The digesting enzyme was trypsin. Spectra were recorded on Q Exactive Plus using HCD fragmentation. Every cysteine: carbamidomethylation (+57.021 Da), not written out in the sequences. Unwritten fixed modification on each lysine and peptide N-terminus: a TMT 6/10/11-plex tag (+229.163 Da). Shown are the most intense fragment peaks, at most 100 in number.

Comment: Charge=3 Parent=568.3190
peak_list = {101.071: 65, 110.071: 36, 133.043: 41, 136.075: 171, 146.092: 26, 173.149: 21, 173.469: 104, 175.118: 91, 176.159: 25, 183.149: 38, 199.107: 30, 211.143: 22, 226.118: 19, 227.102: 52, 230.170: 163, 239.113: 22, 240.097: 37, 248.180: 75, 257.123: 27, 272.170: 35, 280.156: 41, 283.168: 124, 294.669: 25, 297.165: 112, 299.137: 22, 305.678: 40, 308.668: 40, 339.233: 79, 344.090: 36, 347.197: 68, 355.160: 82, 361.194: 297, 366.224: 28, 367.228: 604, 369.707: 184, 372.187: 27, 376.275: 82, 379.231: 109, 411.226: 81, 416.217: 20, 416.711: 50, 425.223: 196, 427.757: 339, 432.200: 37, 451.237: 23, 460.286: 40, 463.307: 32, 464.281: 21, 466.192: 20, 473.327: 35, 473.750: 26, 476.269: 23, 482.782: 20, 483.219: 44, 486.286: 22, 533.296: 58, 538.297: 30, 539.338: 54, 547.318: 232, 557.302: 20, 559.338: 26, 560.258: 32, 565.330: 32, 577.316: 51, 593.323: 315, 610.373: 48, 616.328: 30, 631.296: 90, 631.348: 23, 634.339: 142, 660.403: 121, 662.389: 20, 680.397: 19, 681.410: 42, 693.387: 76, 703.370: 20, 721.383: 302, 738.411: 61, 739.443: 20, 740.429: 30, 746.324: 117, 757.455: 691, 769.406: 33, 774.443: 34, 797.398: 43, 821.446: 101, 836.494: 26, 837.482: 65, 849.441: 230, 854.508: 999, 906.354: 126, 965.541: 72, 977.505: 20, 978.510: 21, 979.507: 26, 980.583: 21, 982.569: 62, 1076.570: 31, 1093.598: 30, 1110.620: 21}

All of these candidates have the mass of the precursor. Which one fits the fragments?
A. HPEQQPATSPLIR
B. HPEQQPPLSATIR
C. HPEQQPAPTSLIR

The peptide is HPEQQPPLSATIR (B). Count the b and y ions that match: 16 for A, 19 for B and 16 for C.

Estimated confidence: firm, 99%
Fragment matches:
mz,ion
175.12,y1
460.29,y4
547.32,y5
660.40,y6
757.46,y7
379.23,y7++
854.51,y8
427.76,y8++
982.57,y9
1110.62,y10
367.23,b1
464.28,b2
593.32,b3
297.17,b3++
721.38,b4
361.19,b4++
849.44,b5
425.22,b5++
473.75,b6++
739.44,y7-H2O
740.43,y7-NH3
836.49,y8-H2O
837.48,y8-NH3
965.54,y9-NH3
482.78,y9-H2O++
1093.60,y10-NH3
703.37,b4-H2O
416.22,b5-H2O++
416.71,b5-NH3++
339.23,a1
565.33,a3
693.39,a4
821.45,a5
183.15,int(PL-CO)
199.11,int(PE-CO)
211.14,int(PL)
226.12,int(QP)
227.10,int(PE)
257.12,int(QQ)
355.16,int(PEQ)
483.22,int(PEQQ)
101.07,imm. Q
110.07,imm. H
230.17,whole tag